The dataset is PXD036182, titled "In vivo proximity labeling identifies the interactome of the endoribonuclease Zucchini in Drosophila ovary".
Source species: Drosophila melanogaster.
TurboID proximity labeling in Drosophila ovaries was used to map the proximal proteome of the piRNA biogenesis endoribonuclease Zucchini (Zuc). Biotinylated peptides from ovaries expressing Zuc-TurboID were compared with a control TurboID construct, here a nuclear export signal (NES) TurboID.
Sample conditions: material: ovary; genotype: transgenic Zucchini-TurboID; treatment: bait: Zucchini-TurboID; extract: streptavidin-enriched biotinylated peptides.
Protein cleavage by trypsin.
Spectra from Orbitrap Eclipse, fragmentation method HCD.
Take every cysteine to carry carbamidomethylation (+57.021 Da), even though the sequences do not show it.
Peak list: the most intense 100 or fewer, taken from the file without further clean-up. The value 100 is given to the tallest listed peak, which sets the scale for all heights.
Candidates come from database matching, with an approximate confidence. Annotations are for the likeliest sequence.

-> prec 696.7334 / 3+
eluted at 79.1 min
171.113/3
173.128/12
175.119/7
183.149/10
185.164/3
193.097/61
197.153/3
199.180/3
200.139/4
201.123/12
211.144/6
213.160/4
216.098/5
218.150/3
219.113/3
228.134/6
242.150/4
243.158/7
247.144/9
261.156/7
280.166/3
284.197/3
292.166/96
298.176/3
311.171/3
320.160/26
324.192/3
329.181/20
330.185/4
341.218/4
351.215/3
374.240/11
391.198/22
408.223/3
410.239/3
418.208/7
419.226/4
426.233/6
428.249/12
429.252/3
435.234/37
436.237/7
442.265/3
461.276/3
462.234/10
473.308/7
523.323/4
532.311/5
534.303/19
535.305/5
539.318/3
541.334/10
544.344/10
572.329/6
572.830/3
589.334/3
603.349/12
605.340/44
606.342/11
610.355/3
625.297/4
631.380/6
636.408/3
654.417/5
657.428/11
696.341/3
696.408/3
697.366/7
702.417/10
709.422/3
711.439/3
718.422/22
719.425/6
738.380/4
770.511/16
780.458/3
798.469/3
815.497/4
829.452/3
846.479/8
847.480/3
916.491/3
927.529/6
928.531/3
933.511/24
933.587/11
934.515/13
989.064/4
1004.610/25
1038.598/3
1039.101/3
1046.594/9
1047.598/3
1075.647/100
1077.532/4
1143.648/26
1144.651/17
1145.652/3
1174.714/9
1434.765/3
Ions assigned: 175.119 -> y1; 435.234 -> y3; 534.303 -> y4; 605.340 -> y5; 718.422 -> y6; 846.479 -> y7; 933.511 -> y8; 1046.594 -> y9; 1143.648 -> y10; 572.329 -> y10(2+); 1434.765 -> y13; 201.123 -> b2; 329.181 -> b3; 428.249 -> b4; 541.334 -> b5; 654.417 -> b6; 711.439 -> b7; 798.469 -> b8; 418.208 -> y3-NH3; 829.452 -> y7-NH3; 916.491 -> y8-NH3; 311.171 -> b3-H2O; 410.239 -> b4-H2O; 523.323 -> b5-H2O; 636.408 -> b6-H2O; 780.458 -> b8-H2O; 927.529 -> b9-H2O; 173.128 -> a2; 280.166 -> int(PIS-H2O); 284.197 -> int(LLG); 298.176 -> int(PIS); 341.218 -> int(LQV); 426.233 -> int(PISQ); 442.265 -> int(ISQL); 539.318 -> int(PISQL); 610.355 -> int(PISQLA); 330.185 -> b3 M+1; 429.252 -> b4 M+1; 436.237 -> y3 M+1; 535.305 -> y4 M+1; 572.830 -> y10(2+) M+1; 606.342 -> y5 M+1; 719.425 -> y6 M+1; 847.480 -> y7 M+1; 928.531 -> b9-H2O M+1; 934.515 -> y8 M+1; 1047.598 -> y9 M+1; 1144.651 -> y10 M+1; 1145.652 -> y10 M+2
Sequence: SLQVLLGSFPISQLAVPYR (near certain, 99%)
Modified residues: none
Elemental formula: C98H158N24O26
Monoisotopic mass: 2087.1779 Da
Mass error: +0.2 ppm
Share of listed intensity explained: 42%
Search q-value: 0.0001
From protein: Guanine nucleotide-binding protein-like 1 (Ns4, Q9VIJ9)
Position in protein: 396-414
Organism: Drosophila melanogaster